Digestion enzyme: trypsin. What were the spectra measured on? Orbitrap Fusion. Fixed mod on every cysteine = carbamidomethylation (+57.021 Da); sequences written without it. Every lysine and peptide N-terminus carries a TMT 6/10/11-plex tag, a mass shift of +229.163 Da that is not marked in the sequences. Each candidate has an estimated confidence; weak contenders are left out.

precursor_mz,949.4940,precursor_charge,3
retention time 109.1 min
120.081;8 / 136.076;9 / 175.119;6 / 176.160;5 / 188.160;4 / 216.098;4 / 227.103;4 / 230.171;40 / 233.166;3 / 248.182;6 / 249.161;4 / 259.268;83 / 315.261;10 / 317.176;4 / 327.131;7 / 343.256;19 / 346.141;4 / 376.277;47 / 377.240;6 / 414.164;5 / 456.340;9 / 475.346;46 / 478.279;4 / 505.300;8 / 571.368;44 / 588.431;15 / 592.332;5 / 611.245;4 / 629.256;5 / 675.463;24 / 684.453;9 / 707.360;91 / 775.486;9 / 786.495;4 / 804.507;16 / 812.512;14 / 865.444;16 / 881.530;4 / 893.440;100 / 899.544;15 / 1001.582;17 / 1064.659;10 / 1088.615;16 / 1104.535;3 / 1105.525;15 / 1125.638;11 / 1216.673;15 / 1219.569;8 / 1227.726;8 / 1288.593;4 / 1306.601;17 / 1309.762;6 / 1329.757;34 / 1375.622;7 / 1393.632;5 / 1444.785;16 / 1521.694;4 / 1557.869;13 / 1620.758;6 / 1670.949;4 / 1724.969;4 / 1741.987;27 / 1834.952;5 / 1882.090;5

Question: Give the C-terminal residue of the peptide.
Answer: Lysine, symbol K.

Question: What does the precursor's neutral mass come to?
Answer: Neutral mass = 3 × (m/z − 1.00728) = 2845.460 Da.

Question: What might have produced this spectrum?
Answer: FQSDWPNNSSQVYLFESLVK
Match probability: 99%

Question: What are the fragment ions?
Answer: 893.440 (b5); 707.360 (b4); 376.277 (y1); 475.346 (y2); 230.171 (intact tag); 675.463 (y4); 804.507 (y5); 865.444 (a5); 588.431 (y3); 1064.659 (y7); 136.076 (imm. Y); 120.081 (imm. F); 505.300 (b2); 1227.726 (y8); 1375.622 (b10-NH3); 1309.762 (y9-NH3); 377.240 (b1); 592.332 (b3); 1288.593 (b9-NH3); 786.495 (y5-H2O); 216.098 (QS internal); 1104.535 (b7)

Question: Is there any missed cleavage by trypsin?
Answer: No.

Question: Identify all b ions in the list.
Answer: b1, b2, b3, b4, b5 and b7.